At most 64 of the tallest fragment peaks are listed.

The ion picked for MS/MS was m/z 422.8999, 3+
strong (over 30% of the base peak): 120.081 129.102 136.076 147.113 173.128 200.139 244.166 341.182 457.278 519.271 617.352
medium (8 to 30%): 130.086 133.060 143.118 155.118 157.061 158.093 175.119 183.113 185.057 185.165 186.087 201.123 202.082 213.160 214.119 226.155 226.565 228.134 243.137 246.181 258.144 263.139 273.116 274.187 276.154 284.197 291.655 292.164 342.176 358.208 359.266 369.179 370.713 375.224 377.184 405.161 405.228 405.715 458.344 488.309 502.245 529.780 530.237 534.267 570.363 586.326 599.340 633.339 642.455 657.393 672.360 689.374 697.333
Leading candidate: YKGGGFSIVNPK, 0.99
Modifications: none
Chemical formula: C59H91N15O16
Mass error: +0.8 ppm
Matched intensity: 43%
Backbone bonds with an ion: 7 of 11
Source protein: ABC-type dipeptide transport system, periplasmic component (Ferpe_1462, H9UDD8)
Measured neutral mass: 1265.678 Da
Cleavage: one end was not made by the enzyme
Ions assigned:
ion	m/z
y(1)	147.113
y(2)	244.166
y(3)	358.208
y(4)	457.278
y(5)	570.363
y(6)	657.393
b(2)	292.164
b(7)	697.333
b(8)++	405.715
y(1)-H2O	129.102
y(1)-NH3	130.086
y(2)-H2O	226.155
y(3)-NH3	341.182
imm F	120.081
imm Y	136.076

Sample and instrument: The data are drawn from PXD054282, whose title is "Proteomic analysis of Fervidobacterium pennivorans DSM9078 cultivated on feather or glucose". Origin (species): Fervidobacterium pennivorans DSM 9078. Proteins were subjected to digestion with trypsin. Instrument used: Orbitrap Exploris 480.